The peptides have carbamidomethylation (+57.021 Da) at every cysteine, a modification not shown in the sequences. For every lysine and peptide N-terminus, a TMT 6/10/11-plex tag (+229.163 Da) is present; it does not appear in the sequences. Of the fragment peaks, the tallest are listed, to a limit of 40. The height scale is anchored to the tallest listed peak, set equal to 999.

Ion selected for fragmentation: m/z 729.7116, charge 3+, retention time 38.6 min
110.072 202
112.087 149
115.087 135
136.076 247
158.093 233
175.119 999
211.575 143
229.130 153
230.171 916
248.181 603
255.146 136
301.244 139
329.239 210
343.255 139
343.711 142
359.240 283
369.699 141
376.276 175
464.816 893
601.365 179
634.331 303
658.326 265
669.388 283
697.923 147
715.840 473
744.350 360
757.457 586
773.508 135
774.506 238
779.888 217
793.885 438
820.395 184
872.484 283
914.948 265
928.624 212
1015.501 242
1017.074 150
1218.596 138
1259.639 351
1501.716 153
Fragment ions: 175.119: y1 +R | 359.240: y3 +LA | 601.365: y5 +IE | 757.457: y7 +GV | 872.484: y8 +D | 1218.596: y12 | 1501.716: y15 +PGE | 329.239: b1 +V | 343.711: b4++ +NSR | 658.326: b11++ | 715.840: b12++ +D | 744.350: b13++ +G | 793.885: b14++ +V | 914.948: b16++ +IE | 158.093: y1-NH3 | 229.130: y2-NH3 | 669.388: b4-NH3 | 301.244: a1 | 112.087: imm(R-NH3) | 230.171: cleaved tag
Likeliest peptide: VNSRPGESGSDDGVIELAR - 99%
Mods: only the fixed ones
Calculated mass: 2186.1130 Da
Matched intensity: 57%
Order taken from the database: N2-R4, P5-E7, S8-D11, I15-E16, L17-A18

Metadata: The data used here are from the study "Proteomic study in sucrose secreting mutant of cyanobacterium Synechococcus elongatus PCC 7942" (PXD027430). The sample was taken from Synechococcus elongatus PCC 7942 = FACHB-805. Sample details: strain: PCC 7942. Peptides were generated by digestion with trypsin. Tandem mass spectra were obtained on Q Exactive HF.